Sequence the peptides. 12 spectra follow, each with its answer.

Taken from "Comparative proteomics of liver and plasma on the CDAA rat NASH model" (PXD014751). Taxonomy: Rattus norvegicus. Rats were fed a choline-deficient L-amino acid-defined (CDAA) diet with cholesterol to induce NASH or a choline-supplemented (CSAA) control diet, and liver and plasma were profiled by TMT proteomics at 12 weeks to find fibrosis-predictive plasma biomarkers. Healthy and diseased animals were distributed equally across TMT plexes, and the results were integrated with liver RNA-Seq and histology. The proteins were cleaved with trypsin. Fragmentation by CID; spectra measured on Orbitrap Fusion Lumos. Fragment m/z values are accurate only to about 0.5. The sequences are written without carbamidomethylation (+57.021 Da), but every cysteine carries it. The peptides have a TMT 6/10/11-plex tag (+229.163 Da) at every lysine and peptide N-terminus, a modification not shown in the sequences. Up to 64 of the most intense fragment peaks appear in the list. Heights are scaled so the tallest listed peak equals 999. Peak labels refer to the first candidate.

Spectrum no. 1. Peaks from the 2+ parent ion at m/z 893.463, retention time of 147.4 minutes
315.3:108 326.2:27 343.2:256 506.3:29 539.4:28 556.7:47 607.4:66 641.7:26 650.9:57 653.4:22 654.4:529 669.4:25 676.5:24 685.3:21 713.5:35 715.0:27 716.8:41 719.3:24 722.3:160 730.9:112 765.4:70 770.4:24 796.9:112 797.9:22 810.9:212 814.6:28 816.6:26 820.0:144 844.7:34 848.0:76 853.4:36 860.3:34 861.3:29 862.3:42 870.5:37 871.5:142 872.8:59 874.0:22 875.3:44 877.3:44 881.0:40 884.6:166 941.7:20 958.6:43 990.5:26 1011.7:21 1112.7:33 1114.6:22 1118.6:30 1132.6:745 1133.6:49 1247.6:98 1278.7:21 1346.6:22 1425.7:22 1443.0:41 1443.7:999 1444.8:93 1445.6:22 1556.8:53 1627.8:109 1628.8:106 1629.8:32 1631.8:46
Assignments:
a1 315.3
y2 326.2
b1 343.2
b3 539.4
b4 654.4
y10(2+) 722.3
b9(2+) 730.9
b10(2+) 810.9
precursor-H2O(2+) 884.6
b5 1011.7
b6 1112.7
y7-H2O 1114.6
y7 1132.6
y7 isotope 1133.6
y8 1247.6
y9 1346.6
y10-H2O 1425.7
y10 1443.7
y10 isotope 1444.8
Match: LPVDKTTSCCF, probability 99%
Modified residues: only the fixed ones | Calculated monoisotopic mass: 1784.9207 Da | Matched intensity: 64% | Cleavages seen: 8 of 10 | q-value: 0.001 | From protein: Regucalcin (Rgn, Q03336)

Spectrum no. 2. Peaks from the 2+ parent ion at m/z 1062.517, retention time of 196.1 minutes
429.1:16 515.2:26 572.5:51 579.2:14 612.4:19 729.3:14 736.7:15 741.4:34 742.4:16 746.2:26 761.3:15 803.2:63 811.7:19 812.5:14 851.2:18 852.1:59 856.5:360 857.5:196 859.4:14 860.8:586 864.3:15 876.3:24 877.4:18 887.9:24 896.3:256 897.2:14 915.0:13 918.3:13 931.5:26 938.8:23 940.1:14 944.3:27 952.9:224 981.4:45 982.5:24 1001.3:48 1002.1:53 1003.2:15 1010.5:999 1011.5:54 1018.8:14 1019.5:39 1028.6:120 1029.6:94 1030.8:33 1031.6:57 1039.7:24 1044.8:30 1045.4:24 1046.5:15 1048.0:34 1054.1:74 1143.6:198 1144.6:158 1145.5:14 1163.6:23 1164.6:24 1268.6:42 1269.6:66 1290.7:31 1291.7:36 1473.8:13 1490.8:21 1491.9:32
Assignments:
b4 741.4
b4 isotope 742.4
b5 856.5
b5 isotope 857.5
b13(2+) 860.8
b6-NH3 or b14(2+) 896.3
b15(2+) 952.9
y9 981.4
y9 isotope 982.5
b7-H2O 1010.5
b7 1028.6
b7 isotope 1029.6
b8 1143.6
b8 isotope 1144.6
y12 1268.6
b9 1290.7
b11 1490.8
Match: RLLEDGDDFSLNDALDS, probability 99%
Modified residues: only the fixed ones | Calculated monoisotopic mass: 2123.0221 Da | Matched intensity: 72% | Cleavages seen: 8 of 16 | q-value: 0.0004 | From protein: Keratin, type I cytoskeletal 18 (Krt18, Q5BJY9)

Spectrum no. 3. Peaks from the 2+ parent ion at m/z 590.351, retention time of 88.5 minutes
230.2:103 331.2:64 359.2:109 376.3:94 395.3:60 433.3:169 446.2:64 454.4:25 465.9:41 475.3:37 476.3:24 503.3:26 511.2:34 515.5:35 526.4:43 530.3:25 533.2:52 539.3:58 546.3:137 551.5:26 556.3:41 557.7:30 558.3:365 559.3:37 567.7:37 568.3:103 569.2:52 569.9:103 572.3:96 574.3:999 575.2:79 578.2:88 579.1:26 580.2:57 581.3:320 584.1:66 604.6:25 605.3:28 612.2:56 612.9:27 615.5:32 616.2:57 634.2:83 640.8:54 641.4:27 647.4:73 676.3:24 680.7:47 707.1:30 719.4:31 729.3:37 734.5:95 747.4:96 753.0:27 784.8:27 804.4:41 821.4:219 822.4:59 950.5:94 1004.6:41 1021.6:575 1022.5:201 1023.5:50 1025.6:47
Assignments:
a1 331.2
b1 359.2
y1 376.3
y2 433.3
b2 446.2
b3 533.2
y3 546.3
precursor-H2O(2+) 581.3
b4 634.2
y4 647.4
b5-H2O 729.3
y5 734.5
b5 747.4
y6 821.4
y6 isotope 822.4
Match: ESSTLGK, probability 99%
Modified residues: only the fixed ones | Calculated monoisotopic mass: 1178.6912 Da | Matched intensity: 28% | Cleavages seen: 6 of 6 | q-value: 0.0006 | From protein: Apolipoprotein A-I (Apoa1, P04639)

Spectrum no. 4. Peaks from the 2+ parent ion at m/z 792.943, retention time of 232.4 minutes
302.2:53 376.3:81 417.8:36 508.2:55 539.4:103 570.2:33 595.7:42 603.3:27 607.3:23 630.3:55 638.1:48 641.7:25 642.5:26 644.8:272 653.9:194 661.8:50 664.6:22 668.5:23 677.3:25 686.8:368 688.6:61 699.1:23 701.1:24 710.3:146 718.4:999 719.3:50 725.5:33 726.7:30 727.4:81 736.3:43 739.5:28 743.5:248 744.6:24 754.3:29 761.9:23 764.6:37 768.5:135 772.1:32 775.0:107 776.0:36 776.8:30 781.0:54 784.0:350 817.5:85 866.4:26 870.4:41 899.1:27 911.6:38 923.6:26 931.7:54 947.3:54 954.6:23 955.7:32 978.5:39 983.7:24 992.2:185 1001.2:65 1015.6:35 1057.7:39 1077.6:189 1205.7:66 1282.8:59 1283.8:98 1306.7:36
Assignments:
y4 508.2
b4 570.2
y5 607.3
b6 768.5
precursor-H2O(2+) 784.0
y7 817.5
b8 978.5
y9 1015.6
b9 1077.6
b10 1205.7
b11 1306.7
Match: GGPEPTPLVQTFL, probability 90%
Modified residues: only the fixed ones | Calculated monoisotopic mass: 1583.8762 Da | Matched intensity: 19% | Cleavages seen: 6 of 12 | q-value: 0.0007 | From protein: Vitamin K-dependent gamma-carboxylase (Ggcx, O88496)

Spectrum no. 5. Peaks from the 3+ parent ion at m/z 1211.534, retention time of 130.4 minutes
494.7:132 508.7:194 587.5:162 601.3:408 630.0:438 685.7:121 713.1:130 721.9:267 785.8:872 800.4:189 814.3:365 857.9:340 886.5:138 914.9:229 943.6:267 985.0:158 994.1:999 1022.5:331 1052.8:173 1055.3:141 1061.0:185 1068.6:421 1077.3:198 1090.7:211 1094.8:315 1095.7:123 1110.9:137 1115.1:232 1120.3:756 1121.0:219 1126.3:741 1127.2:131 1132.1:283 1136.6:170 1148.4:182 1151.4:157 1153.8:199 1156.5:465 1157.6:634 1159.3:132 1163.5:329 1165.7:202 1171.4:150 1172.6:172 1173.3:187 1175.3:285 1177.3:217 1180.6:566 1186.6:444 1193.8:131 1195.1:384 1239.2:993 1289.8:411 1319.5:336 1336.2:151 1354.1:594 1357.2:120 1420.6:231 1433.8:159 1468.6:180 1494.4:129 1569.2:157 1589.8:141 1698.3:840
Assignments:
b7(2+) 508.7
b10(2+) 601.3
b11(2+) 630.0
b13(2+) 721.9
b14(2+) 785.8
b15(2+) 814.3
b16(2+) 857.9
b17(2+) 886.5
b18(2+) 914.9
b19(2+) 943.6
b20-H2O(2+) 985.0
b20(2+) 994.1
b21(2+) 1022.5
y9 1055.3
y10 1156.5
b24(2+) 1157.6
b25(2+) 1239.2
b26(2+) 1289.8
y11 1319.5
b27(2+) 1354.1
b29(2+) 1468.6
y14 1589.8
Match: RFPSGNQGGAGPSQGSGGGTGGNVYTEDNDDDLYG, probability 99%
Modified residues: only the fixed ones | Calculated monoisotopic mass: 3631.5886 Da | Matched intensity: 46% | Cleavages seen: 17 of 34 | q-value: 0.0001 | From protein: Transitional endoplasmic reticulum ATPase (Vcp, P46462)

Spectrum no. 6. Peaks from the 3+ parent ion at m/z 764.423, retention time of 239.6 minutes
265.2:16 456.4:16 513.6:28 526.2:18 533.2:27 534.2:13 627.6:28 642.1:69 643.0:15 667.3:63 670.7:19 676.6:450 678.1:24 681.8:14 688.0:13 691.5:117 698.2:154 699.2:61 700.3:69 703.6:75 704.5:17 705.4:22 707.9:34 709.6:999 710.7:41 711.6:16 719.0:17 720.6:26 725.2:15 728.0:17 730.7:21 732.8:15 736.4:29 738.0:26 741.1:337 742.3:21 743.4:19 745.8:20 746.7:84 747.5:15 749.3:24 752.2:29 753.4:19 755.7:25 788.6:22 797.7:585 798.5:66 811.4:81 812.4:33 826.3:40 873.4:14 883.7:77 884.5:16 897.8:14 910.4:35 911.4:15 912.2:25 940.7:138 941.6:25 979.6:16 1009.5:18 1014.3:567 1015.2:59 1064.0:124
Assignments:
b11(2+) 691.5
y7 698.2
y7 isotope 699.2
b12(2+) 741.1
b13(2+) 797.7
b5 798.5
y8 811.4
y8 isotope 812.4
y9 910.4
y9 isotope 911.4
b16(2+) 912.2
b17(2+) 940.7
y10 1009.5
b18(2+) 1014.3
b19(2+) 1064.0
Match: GILERLNAGEVVIGDGGFVF, probability 99%
Modified residues: only the fixed ones | Calculated monoisotopic mass: 2290.2524 Da | Matched intensity: 46% | Cleavages seen: 9 of 19 | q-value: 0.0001

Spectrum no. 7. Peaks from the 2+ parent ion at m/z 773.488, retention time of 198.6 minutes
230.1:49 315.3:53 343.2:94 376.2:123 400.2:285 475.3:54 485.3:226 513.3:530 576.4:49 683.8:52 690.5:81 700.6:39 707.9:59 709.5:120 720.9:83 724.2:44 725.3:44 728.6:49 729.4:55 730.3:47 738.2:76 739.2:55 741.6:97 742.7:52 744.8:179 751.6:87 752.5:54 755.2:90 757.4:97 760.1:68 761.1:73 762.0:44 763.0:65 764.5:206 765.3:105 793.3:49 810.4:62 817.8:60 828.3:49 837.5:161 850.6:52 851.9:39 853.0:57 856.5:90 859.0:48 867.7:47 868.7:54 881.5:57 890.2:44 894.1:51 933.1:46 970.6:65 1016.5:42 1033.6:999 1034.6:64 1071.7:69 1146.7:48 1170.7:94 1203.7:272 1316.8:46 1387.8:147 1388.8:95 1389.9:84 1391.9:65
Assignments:
a1 315.3
b1 343.2
y1 376.2
b2 400.2
y2 475.3
a3 485.3
b3 513.3
y3 576.4
y4 690.5
b5 709.5
precursor-H2O(2+) 764.5
precursor-NH3(2+) 765.3
y5 837.5
b6 856.5
b7 970.6
y7-NH3 1016.5
y7 1033.6
y7 isotope 1034.6
b8 1071.7
y8 1146.7
b9 1170.7
y9 1203.7
Match: LGLPVFNTVK, probability 99%
Modified residues: only the fixed ones | Calculated monoisotopic mass: 1544.9696 Da | Matched intensity: 59% | Cleavages seen: 8 of 9 | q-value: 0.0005 | From protein: Succinate--CoA ligase [ADP/GDP-forming] subunit alpha, mitochondrial (Suclg1, P13086)

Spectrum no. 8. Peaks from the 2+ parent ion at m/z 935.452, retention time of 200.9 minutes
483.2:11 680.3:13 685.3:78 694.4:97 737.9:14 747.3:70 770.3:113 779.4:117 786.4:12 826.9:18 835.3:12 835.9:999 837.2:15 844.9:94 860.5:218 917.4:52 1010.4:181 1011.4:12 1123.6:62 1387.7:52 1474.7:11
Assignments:
y4 483.2
b4 747.3
b5 860.5
y9 1010.4
y9 isotope 1011.4
y10 1123.6
b10 1387.7
b11 1474.7
Match: ECEVLPDDTVSTLY, probability 90%
Modified residues: only the fixed ones | Calculated monoisotopic mass: 1868.8917 Da | Matched intensity: 27% | Cleavages seen: 4 of 13 | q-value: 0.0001

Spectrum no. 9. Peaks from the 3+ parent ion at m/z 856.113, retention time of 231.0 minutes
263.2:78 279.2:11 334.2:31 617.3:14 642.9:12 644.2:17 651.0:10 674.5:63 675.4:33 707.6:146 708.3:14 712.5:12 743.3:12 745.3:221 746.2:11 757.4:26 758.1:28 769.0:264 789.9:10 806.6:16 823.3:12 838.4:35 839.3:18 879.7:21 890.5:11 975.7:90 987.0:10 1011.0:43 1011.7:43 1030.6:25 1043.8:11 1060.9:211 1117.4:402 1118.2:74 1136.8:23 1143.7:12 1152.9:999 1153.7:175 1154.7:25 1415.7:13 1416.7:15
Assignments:
y2 263.2
y3 334.2
b12(2+) 769.0
b17(2+) 975.7
b18(2+) 1011.0
y11 1030.6
b19(2+) or y21(2+) 1060.9
b20(2+) 1117.4
y12 1143.7
b21(2+) 1152.9
Match: ESQELAQHAAEIGADGIAVIAPF, probability 90%
Modified residues: only the fixed ones | Calculated monoisotopic mass: 2565.3278 Da | Matched intensity: 65% | Cleavages seen: 6 of 22 | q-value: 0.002

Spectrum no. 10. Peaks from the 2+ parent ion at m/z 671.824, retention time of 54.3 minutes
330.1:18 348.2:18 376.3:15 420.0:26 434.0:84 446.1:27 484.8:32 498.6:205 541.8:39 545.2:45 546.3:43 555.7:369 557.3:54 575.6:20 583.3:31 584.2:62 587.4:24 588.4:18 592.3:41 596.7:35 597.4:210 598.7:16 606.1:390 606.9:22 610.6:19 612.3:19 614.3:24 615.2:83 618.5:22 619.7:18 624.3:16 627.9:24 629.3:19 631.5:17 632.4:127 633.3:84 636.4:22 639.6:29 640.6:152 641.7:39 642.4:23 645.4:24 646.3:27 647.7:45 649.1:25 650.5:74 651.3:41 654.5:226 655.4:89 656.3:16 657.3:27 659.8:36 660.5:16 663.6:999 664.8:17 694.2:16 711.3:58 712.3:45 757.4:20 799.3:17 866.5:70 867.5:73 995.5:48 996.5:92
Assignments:
y3 348.2
b6(2+) 434.0
b7(2+) 498.6
b3 545.2
b8(2+) 555.7
b9(2+) 606.1
b4 632.4
b6 866.5
b7 995.5
Match: SEVSPHENTN, probability 99%
Modified residues: only the fixed ones | Calculated monoisotopic mass: 1341.6364 Da | Matched intensity: 29% | Cleavages seen: 6 of 9 | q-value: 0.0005 | From protein: Palmdelphin (Palmd, Q4KM62)

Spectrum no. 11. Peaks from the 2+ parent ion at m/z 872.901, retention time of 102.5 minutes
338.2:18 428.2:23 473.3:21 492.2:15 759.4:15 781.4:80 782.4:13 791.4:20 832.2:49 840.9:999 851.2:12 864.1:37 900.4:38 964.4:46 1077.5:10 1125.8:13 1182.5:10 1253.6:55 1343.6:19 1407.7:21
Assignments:
y2 338.2
b2 492.2
y6 781.4
y6 isotope 782.4
precursor-H2O(2+) 864.1
b7 964.4
b8 1077.5
y10 1182.5
y11 1253.6
b11 1407.7
Match: M(ox)DATANDITNDRY, probability 99%
Modified residues: oxidation on M1 | Calculated monoisotopic mass: 1743.7937 Da | Matched intensity: 20% | Cleavages seen: 5 of 12 | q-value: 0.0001 | From protein: Protein disulfide-isomerase A4 (Pdia4, P38659)

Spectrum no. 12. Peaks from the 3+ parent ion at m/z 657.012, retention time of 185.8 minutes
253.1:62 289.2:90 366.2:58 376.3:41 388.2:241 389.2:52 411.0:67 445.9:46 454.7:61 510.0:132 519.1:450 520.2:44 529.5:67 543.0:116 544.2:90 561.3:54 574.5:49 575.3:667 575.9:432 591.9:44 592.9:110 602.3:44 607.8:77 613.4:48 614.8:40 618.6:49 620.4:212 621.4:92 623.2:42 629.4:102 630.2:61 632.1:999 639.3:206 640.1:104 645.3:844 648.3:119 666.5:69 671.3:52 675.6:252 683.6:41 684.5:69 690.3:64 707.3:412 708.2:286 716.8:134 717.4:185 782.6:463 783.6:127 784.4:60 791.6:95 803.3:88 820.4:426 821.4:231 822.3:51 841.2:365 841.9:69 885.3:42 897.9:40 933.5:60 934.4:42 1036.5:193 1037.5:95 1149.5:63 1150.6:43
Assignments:
y2 289.2
y3 388.2
y3 isotope 389.2
b7(2+) or y4 519.1
b8(2+) or y10(2+) 575.3
y5-H2O 602.3
y5 620.4
y5 isotope 621.4
b9(2+) 632.1
y11(2+) 639.3
b10(2+) 675.6
y6-NH3 690.3
y6 707.3
b11-H2O(2+) 716.8
b12-H2O(2+) 782.6
b12(2+) 791.6
b5-H2O or y7-NH3 803.3
y7 820.4
b13(2+) 841.2
b14(2+) 897.9
y8 933.5
y8 isotope 934.4
b7 1036.5
b7 isotope 1037.5
b8 1149.5
b8 isotope 1150.6
Match: IYGEESQIISTMVNR, probability 99%
Modified residues: only the fixed ones | Calculated monoisotopic mass: 1968.0189 Da | Matched intensity: 58% | Cleavages seen: 8 of 14 | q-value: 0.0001 | From protein: NADPH-dependent 3-keto-steroid reductase Hsd3b5 (Hsd3b5, P27364)